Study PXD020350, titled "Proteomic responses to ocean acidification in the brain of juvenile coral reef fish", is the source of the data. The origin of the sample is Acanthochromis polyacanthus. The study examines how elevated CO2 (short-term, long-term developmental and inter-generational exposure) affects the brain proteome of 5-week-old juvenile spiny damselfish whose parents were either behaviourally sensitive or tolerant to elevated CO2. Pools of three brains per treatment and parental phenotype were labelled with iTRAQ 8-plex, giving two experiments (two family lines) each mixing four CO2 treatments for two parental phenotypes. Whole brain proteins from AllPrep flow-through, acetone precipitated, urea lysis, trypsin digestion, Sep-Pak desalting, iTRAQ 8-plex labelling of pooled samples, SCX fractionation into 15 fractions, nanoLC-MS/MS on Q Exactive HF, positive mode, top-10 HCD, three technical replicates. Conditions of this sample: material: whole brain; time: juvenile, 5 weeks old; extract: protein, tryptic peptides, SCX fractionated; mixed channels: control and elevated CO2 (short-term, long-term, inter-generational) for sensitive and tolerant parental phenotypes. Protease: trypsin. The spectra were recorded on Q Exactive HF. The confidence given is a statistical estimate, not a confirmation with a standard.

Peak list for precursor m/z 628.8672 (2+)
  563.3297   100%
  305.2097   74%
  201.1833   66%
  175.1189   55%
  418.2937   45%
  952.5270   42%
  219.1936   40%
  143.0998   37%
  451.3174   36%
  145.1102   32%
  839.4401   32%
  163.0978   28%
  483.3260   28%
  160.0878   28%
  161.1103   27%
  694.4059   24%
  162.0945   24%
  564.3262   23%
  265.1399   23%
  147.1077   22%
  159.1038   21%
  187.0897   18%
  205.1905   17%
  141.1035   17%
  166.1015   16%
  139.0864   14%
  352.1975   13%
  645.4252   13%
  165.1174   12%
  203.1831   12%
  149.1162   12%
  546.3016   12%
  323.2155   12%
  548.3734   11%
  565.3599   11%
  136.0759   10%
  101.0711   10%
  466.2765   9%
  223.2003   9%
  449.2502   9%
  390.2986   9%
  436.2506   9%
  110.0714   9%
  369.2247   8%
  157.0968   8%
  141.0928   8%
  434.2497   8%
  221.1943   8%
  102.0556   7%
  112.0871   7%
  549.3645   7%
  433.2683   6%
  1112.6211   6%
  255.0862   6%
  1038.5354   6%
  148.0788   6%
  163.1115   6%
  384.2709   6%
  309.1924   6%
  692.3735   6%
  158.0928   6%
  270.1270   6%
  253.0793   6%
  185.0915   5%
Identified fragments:
* 175.1189 = y1 +R
* 369.2247 = y3 +PP
* 466.2765 = y4 +P
* 563.3297 = y5 +P
* 692.3735 = y6 +E
* 839.4401 = y7 +F
* 418.2937 = b1 +(itraq8)-I
* 565.3599 = b2 +F
* 694.4059 = b3 +E
* 158.0928 = y1-NH3
* 352.1975 = y3-NH3
* 449.2502 = y4-NH3
* 546.3016 = y5-NH3
* 390.2986 = a1
* 102.0556 = E immonium
* 112.0871 = R-NH3 immonium
* 305.2097 = whole tag
Interpretation: (itraq8)-IFEPPPPR
Reliability: 99%
Modifications: an iTRAQ 8-plex tag on the N-terminus | Calculated mass: 1255.7232 Da | Backbone bonds with an ion: 6 of 7 | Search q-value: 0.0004